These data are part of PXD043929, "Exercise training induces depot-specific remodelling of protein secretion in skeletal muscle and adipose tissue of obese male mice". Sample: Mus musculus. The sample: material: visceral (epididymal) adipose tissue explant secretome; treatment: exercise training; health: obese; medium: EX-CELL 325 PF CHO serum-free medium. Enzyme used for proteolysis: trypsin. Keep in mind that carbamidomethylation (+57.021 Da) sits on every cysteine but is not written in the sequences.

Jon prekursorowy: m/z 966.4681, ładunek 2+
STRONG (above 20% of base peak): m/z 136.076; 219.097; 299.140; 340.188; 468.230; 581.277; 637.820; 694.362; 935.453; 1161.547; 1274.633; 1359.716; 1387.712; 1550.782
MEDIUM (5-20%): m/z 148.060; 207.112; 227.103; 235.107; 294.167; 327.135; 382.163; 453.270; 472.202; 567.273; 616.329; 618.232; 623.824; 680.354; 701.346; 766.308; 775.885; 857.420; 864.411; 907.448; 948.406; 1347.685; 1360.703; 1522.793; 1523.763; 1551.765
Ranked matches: {"RHPYFYAPELLYYAE": "99%"}
PTMs: none
Chemical formula: C95H126N20O24
Bond coverage: 10 of 14
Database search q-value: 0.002
Order not shown by the fragments: R1-H2, P3-F5, P8-E9
Labelled peaks: 136.076 [imm(Y)]; 148.060 [y1]; 207.112 [internal-YA-CO]; 219.097 [y2]; 227.103 [internal-PE]; 235.107 [internal-YA]; 294.167 [b2]; 299.140 [internal-YY-CO]; 327.135 [internal-YY]; 340.188 [internal-PEL]; 382.163 [y3]; 453.270 [internal-PELL]; 468.230 [b7++]; 581.277 [b9++]; 616.329 [internal-PELLY]; 637.820 [b10++]; 694.362 [b11++]; 701.346 [b5]; 775.885 [b12++]; 857.420 [b13++]; 864.411 [b6]; 935.453 [b7]; 1161.547 [b9]; 1274.633 [b10]; 1359.716 [a11]; 1387.712 [b11]; 1522.793 [a12]; 1550.782 [b12]